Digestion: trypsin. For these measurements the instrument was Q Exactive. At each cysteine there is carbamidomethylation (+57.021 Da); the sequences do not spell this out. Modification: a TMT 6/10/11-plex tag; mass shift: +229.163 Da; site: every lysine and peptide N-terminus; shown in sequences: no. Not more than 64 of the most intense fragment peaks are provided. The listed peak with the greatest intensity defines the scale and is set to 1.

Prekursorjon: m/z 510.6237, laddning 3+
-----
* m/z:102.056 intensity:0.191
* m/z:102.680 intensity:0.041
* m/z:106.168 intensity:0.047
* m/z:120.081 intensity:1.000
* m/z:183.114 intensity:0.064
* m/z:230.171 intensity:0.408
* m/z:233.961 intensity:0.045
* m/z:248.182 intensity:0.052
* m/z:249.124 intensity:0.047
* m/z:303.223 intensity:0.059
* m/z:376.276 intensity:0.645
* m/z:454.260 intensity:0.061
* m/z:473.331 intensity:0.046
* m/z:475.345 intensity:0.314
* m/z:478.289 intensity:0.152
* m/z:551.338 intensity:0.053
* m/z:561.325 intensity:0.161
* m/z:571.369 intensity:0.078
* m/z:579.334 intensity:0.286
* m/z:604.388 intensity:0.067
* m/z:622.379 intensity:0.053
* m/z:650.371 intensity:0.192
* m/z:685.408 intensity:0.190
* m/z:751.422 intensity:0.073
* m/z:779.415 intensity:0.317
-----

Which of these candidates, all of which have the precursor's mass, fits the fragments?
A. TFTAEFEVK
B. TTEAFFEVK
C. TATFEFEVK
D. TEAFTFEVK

TFTAEFEVK, candidate A. Ion matches (b and y): 7 for A, 4 for B, 5 for C and 4 for D.

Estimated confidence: 0.99
Ions assigned: 102.056 is Imm-E, 120.081 is Imm-F, 230.171 is intact tag, 249.124 is int FT, 303.223 is a1+, 376.276 is y1+, 475.345 is y2+, 478.289 is b2+, 551.338 is a3+, 561.325 is b3-H2O+, 579.334 is b3+, 604.388 is y3+, 622.379 is a4+, 650.371 is b4+, 751.422 is a5+, 779.415 is b5+